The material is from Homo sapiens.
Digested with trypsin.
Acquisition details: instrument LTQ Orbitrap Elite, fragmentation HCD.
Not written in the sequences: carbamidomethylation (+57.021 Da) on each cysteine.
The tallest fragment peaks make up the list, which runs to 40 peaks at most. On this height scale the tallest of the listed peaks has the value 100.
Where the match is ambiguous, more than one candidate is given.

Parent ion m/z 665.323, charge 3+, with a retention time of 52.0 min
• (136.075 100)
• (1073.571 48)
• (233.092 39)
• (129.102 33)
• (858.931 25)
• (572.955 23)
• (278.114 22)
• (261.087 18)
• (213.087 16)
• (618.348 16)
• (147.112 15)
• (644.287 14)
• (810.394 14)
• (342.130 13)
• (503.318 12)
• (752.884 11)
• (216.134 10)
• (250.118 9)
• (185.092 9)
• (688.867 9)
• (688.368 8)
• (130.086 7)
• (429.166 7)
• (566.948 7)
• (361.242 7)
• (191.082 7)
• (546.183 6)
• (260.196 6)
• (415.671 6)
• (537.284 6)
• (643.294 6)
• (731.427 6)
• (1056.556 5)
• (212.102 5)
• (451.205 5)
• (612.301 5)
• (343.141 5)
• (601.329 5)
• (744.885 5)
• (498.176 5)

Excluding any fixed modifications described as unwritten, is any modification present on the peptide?
No, none to report.

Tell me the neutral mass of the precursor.
Applying (m/z − 1.00728) × 3 yields 1992.947 Da.

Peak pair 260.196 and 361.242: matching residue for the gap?
That is a gap of 101.046, so it matches threonine (T) (residue mass 101.048).

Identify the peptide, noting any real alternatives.
YNPDESSKPNMIDAATLK
Chance of being right: 99%

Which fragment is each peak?
129.102 [y1-H2O], 130.086 [y1-NH3], 136.075 [Imm-Y], 147.112 [y1], 185.092 [PD-CO internal], 212.102 [NP internal], 213.087 [PD internal], 216.134 [SK internal], 250.118 [a2], 260.196 [y2], 261.087 [b2-NH3], 278.114 [b2], 342.130 [PDE internal], 343.141 [PNM internal], 361.242 [y3], 503.318 [y5], 537.284 [y10²⁺], 572.955 [y16³⁺], 601.329 [y11²⁺], 618.348 [y6], 644.287 [PDESSK internal], 688.368 [y13²⁺], 688.867 [y13²⁺ isotope], 731.427 [y7], 752.884 [y14²⁺], 810.394 [y15²⁺], 858.931 [y16²⁺], 1056.556 [y10-NH3], 1073.571 [y10]